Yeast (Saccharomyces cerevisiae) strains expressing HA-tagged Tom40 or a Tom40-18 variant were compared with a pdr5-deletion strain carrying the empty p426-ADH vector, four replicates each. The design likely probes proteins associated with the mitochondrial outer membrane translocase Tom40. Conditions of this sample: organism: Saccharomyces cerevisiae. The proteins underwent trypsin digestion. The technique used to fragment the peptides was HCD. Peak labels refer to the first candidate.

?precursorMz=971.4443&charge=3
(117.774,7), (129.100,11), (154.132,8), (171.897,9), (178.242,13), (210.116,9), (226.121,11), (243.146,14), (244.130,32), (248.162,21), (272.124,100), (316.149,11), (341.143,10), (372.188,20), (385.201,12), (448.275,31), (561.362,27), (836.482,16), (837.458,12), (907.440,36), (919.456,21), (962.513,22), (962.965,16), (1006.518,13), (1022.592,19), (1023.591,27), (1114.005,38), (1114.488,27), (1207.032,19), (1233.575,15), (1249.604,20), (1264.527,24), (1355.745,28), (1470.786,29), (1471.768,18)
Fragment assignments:
y2 +TK 248.162
y4 +SL 448.275
y5 +L 561.362
y8 +SST 836.482
y11 +YSM[+31.9898] 1249.604
y20 2+ 1114.005
y22 2+ +SV 1207.032
b3 +DGV 272.124
b4 +L 385.201
a3 244.130
LDS internal 316.149
Possible identities:
- DGVLDSVTDQDSKDSTYSM[+31.9898]SSTLSLTK (uncertain, 40%)
Precursor neutral mass: 2911.311 Da